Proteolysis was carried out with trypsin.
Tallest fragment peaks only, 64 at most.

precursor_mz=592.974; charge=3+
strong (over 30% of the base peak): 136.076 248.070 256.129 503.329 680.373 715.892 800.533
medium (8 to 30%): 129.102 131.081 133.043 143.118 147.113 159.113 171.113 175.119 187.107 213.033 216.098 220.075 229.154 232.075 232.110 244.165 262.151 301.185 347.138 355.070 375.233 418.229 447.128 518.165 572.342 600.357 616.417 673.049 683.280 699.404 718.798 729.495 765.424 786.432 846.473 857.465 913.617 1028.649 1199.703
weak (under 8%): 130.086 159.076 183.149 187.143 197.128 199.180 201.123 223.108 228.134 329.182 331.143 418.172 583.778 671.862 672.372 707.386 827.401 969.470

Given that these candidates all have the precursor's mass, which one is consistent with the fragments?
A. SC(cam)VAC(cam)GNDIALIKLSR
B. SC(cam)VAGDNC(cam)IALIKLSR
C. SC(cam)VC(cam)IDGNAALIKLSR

A. A count of matched b and y ions gives 17 for A, 14 for B and 11 for C.

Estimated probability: 0.99
Fragment annotation:
- y1, 175.119
- y2, 262.151
- y3, 375.233
- y4, 503.329
- y5, 616.417
- y6, 729.495
- y7, 800.533
- y8, 913.617
- y9, 1028.649
- y11, 1199.703
- y11 2+, 600.357
- y12 2+, 680.373
- y13 2+, 715.892
- y14 2+, 765.424
- b2, 248.070
- b3, 347.138
- b4, 418.172
- y12-NH3 2+, 671.862
- a2, 220.075
- int(VA-CO), 143.118
- int(VA), 171.113
- int(LS), 201.123
- int(AC(cam)), 232.075
- int(C(cam)VA), 331.143
- int(C(cam)GND), 447.128
- C(cam) immonium, 133.043